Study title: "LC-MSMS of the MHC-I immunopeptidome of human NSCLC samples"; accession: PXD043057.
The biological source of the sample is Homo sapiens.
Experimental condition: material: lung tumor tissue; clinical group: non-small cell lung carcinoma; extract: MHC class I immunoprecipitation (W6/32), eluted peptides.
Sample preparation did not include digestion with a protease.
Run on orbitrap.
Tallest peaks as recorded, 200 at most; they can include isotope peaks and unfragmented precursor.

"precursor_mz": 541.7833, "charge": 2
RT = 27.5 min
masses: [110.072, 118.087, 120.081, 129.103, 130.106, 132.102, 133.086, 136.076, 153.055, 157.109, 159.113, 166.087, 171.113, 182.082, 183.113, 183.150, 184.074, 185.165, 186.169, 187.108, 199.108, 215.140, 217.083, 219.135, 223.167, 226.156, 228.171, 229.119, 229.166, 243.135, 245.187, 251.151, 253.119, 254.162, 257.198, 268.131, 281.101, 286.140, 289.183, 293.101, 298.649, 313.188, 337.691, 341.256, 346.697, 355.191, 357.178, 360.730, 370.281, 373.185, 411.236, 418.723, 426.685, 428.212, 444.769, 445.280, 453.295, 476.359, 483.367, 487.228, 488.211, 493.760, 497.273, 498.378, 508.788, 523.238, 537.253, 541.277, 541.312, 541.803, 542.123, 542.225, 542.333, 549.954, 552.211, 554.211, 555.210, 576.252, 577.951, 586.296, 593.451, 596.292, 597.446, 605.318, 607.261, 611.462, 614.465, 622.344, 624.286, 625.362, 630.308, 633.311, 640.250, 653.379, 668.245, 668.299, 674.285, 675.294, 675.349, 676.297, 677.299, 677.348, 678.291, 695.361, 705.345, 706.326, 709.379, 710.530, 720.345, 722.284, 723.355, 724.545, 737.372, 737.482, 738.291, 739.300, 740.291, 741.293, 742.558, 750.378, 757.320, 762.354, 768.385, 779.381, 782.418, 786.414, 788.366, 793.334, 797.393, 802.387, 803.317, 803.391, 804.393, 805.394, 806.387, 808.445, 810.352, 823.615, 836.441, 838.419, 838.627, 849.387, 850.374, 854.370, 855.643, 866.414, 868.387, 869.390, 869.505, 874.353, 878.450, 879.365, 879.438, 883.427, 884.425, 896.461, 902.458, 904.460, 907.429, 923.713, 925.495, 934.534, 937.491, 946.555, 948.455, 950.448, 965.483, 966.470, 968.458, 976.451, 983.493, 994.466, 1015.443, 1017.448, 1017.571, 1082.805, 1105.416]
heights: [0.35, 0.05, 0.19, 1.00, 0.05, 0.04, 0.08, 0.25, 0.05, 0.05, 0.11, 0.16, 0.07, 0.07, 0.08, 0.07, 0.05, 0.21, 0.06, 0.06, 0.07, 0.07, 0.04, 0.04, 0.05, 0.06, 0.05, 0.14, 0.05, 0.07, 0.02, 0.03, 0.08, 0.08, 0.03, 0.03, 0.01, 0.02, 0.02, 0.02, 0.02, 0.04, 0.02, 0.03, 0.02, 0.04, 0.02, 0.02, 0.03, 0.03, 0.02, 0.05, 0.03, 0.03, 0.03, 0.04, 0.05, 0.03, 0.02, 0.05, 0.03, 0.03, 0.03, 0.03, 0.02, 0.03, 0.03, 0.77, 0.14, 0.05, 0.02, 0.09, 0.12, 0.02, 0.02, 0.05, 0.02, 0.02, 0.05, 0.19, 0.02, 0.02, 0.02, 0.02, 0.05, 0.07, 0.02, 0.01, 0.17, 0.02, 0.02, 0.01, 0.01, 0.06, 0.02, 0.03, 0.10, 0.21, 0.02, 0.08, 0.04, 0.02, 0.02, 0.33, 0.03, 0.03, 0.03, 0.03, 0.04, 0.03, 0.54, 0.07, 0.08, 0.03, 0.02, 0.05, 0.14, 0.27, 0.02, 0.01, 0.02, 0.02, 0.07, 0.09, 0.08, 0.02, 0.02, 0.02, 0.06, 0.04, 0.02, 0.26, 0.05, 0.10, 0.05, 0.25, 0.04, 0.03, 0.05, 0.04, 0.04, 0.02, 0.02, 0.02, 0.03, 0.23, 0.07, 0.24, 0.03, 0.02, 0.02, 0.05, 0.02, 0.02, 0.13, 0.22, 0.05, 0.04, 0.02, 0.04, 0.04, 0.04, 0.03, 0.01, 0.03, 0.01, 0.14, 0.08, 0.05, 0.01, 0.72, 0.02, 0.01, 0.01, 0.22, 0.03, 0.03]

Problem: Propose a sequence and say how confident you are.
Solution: VSNERHLEV - 99%

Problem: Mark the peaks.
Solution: 118.087 is y1 | 497.273 is y4 | 653.379 is y5 | 782.418 is y6 | 896.461 is y7 | 983.493 is y8 | 187.108 is b2 | 586.296 is b5 | 723.355 is b6 | 836.441 is b7 | 418.723 is b7++ | 965.483 is b8 | 229.119 is y2-H2O | 878.450 is y7-H2O | 879.438 is y7-NH3 | 966.470 is y8-NH3 | 705.345 is b6-H2O | 706.326 is b6-NH3 | 948.455 is b8-NH3 | 159.113 is a2 | 695.361 is a6 | 808.445 is a7 | 937.491 is a8 | 487.228 is internal SNER | 537.253 is internal NERH | 110.072 is Imm-H

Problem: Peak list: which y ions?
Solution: y1, y4, y5, y6, y7 and y8.

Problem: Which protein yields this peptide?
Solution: Intermembrane lipid transfer protein VPS13D (VPS13D, Q5THJ4), residues 2458 to 2466.

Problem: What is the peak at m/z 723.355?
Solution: The m/z 723.355 peak is b6, meaning the first 6 residues (VSNERH), charge 1+.